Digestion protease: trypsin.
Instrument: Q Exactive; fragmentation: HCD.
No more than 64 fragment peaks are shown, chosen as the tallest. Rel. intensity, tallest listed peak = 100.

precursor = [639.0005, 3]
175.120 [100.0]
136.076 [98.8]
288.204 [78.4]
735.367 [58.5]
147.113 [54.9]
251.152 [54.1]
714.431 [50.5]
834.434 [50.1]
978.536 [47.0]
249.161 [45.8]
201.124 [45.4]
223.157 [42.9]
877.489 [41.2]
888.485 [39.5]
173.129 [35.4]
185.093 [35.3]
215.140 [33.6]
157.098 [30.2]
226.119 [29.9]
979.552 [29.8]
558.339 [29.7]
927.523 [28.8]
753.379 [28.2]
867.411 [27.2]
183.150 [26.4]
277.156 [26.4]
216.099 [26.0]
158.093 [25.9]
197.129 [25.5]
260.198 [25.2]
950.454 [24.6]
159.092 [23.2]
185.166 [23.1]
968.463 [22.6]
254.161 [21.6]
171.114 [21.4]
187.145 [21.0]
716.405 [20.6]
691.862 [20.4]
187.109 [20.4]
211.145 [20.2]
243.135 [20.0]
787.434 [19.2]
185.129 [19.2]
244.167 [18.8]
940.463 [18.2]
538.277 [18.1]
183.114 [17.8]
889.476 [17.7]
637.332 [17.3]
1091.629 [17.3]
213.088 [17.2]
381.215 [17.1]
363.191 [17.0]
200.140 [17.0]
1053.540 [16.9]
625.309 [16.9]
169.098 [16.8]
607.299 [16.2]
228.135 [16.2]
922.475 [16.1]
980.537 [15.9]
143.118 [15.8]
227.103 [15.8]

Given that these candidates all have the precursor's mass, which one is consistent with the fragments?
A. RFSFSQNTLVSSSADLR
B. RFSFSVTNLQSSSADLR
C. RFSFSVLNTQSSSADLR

Best fit: A

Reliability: secure, 99%
Peak labels: 175.120 (y_1), 288.204 (y_2), 735.367 (y_7), 834.434 (y_8), 867.411 (b_7), 158.093 (y_1-NH3), 950.454 (b_8-H2O), 968.463 (b_8), 940.463 (a_8), 538.277 (b_4), 637.332 (y_12-NH3^2), 625.309 (b_5), 607.299 (b_5-H2O)